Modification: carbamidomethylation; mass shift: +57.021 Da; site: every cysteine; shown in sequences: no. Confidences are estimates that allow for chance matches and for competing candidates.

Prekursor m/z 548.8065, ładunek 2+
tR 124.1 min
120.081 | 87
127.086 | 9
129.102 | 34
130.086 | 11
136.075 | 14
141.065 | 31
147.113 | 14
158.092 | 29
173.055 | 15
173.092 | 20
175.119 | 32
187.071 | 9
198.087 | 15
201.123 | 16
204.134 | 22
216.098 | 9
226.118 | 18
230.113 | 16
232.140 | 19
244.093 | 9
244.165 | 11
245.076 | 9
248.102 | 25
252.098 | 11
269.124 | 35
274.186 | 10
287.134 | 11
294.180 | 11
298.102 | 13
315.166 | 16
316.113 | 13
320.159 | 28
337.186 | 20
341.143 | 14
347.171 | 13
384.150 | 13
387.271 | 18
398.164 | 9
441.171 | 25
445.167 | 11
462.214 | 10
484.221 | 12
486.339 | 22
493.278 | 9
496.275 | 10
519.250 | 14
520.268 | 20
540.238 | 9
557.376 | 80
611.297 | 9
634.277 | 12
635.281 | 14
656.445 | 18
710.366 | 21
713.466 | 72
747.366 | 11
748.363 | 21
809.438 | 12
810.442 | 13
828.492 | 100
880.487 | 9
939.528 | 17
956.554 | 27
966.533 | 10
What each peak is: 141.065 is b1, 158.092 is y1-NH3, 173.055 is internal-DG, 175.119 is y1, 216.098 is internal-QD-CO, 244.093 is internal-QD, 252.098 is b2-NH3, 269.124 is b2, 274.186 is y2, 384.150 is b3, 387.271 is y3, 441.171 is b4, 486.339 is y4, 540.238 is b5, 557.376 is y5, 656.445 is y6, 713.466 is y7, 828.492 is y8, 939.528 is y9-NH3, 956.554 is y9
Possible peptides: {"[Carbamyl]-PQDGVAVLVR": "99%"}
Modified residues: carbamylation on the N-terminus; Theoretical neutral mass: 1095.6037 Da; Error: -4.7 ppm; Share of listed intensity explained: 45%; From protein: Unconventional myosin-Ic (MYO1C, O00159); Residues: 690-699; Organism: Homo sapiens

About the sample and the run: The biological source of the sample is Homo sapiens. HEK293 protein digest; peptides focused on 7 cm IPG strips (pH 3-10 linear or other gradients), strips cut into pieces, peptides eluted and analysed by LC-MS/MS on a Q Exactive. Conditions of this sample: run type: fraction series; strain: HEK293; material: cells; dose: 250 µg peptide; fraction: 01. The enzyme used for digestion was trypsin. MS2 fragmentation method: HCD.